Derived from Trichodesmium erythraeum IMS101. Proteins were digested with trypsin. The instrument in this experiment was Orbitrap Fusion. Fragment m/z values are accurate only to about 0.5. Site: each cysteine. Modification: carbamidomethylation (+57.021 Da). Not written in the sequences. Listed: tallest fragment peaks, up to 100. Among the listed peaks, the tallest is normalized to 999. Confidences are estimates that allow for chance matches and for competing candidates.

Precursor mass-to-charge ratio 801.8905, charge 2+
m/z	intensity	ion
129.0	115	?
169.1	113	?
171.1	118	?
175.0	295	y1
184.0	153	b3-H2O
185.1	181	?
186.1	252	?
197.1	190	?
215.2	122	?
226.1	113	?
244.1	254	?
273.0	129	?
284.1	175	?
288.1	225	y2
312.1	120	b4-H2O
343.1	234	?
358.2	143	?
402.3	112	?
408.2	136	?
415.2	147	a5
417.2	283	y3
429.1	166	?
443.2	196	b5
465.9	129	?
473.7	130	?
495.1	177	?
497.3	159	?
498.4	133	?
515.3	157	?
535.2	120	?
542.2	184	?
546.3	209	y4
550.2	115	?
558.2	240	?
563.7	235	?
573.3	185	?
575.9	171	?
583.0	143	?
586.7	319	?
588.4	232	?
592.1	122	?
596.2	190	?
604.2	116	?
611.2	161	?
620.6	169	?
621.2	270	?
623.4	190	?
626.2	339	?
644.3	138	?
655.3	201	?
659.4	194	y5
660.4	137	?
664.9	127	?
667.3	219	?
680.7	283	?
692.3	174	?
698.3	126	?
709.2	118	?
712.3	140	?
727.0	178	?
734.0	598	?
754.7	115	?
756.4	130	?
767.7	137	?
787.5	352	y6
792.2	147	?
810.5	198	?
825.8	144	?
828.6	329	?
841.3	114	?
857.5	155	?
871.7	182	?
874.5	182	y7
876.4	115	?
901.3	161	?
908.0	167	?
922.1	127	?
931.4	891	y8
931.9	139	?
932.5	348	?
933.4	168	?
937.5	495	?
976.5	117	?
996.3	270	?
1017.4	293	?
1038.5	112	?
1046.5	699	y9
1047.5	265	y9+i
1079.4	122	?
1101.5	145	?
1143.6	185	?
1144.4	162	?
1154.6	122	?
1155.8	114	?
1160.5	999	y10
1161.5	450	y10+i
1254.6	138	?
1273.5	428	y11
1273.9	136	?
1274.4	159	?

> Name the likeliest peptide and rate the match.
1. GSGQLNDGSQLEEIR: confident, 99%